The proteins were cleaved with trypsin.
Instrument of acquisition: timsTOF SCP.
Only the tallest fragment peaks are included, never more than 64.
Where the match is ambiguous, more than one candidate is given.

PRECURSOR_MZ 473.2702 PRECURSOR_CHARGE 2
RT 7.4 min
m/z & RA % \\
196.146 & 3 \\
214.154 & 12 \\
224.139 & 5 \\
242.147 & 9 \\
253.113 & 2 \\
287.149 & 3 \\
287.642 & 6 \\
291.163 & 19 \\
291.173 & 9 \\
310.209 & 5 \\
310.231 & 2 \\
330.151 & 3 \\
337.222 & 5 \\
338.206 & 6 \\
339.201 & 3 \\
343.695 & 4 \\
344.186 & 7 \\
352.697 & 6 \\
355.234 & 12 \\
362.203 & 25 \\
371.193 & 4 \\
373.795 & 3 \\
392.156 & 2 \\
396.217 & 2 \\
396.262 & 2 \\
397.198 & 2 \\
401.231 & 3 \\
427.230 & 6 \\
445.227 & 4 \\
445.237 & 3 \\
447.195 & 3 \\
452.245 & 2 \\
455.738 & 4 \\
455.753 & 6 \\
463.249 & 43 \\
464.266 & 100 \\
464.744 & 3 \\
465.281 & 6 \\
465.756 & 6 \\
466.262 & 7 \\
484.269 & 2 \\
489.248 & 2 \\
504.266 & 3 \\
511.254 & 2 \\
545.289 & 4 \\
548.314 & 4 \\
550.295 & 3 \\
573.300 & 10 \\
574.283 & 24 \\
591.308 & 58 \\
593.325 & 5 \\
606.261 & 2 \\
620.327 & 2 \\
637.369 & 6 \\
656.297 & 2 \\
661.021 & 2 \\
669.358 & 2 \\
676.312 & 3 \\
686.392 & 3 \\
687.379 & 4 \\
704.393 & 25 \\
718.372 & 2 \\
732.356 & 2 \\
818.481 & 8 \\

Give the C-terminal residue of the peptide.
Lysine, symbol K.

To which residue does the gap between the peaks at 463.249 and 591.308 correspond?
Between the peaks lies a gap of 128.059, matching glutamine (Q), for which the residue mass is 128.059.

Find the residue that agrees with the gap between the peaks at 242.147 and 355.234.
Between the peaks lies a gap of 113.087, matching leucine or isoleucine (L/I), for which the residue mass is 113.084.

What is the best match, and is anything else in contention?
QLIQTASGK
Confidence in the match: 0.99
Alternatives: none found

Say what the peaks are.
464.266 precursor-H2O++
591.308 y6
463.249 y5
704.393 y7
362.203 y4
574.283 y6-NH3
291.163 y3
355.234 b3
214.154 a2
573.300 y6-H2O
242.147 b2
344.186 y4-H2O
466.262 b4-NH3
338.206 b3-NH3
287.642 y6-NH3++
465.281 b4-H2O
637.369 b6-H2O
352.697 y7++
224.139 b2-H2O
337.222 b3-H2O
343.695 y7-H2O++
287.149 y6-H2O++
445.237 y5-H2O
686.392 y7-H2O

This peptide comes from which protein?
photosystem I (psaB, D9IXI4), residues 872 to 880.